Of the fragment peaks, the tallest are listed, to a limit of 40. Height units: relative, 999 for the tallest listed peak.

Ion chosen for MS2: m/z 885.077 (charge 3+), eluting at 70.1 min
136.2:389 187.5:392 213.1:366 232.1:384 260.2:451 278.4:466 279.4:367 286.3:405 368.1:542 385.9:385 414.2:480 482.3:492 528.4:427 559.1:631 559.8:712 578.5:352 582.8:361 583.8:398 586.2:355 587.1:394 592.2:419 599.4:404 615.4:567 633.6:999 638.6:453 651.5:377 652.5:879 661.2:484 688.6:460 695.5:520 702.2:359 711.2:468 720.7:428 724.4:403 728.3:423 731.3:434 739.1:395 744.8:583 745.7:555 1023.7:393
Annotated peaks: nothing assigned
Best candidate: not identified

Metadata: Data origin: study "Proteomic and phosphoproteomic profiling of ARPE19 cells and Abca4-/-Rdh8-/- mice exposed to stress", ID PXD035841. The study covers Homo sapiens and Mus musculus. Sample details: genotype: Abca4-/-Rdh8-/- double knockout; material: retina. The protein sample was treated with trypsin for digestion. Peptides were fragmented with HCD and the spectra were recorded on Orbitrap Fusion Lumos. Fragment masses are of low resolution, good to about 0.5 m/z.